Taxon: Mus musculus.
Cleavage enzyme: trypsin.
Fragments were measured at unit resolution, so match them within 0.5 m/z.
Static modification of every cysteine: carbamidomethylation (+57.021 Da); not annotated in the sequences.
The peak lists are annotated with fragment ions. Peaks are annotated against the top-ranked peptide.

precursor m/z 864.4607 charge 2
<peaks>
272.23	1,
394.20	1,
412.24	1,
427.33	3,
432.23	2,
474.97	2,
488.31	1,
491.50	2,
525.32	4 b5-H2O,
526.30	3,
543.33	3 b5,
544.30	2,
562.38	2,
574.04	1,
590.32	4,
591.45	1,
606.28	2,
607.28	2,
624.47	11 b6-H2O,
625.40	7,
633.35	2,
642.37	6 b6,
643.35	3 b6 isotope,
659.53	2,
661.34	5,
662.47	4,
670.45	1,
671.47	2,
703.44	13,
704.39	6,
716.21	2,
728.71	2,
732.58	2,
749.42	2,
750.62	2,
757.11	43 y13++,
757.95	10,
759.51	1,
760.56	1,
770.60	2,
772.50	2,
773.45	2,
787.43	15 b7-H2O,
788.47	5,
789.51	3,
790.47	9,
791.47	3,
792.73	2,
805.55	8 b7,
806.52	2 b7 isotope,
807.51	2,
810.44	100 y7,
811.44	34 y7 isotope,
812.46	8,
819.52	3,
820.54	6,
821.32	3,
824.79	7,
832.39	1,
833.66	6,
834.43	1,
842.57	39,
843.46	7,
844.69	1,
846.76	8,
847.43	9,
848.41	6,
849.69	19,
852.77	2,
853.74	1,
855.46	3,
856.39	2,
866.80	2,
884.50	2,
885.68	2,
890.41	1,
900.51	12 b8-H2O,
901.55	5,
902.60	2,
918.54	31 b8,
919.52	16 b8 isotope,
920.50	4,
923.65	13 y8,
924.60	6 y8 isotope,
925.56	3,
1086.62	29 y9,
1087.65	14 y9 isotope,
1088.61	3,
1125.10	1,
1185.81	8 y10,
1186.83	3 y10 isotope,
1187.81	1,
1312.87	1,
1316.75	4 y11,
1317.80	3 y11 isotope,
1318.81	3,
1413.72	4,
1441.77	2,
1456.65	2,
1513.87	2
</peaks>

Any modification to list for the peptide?
No, none to report.

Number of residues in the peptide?
15 amino acid residues.

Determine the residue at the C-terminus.
Arginine (R)

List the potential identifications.
SQPVMVYIPPQAELR
Confidence: very high
Other candidates: none close

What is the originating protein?
Acetyl-CoA carboxylase 1 (Acaca, Q5SWU9), residues 2074 to 2088.

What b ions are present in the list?
b5, b6, b7 and b8.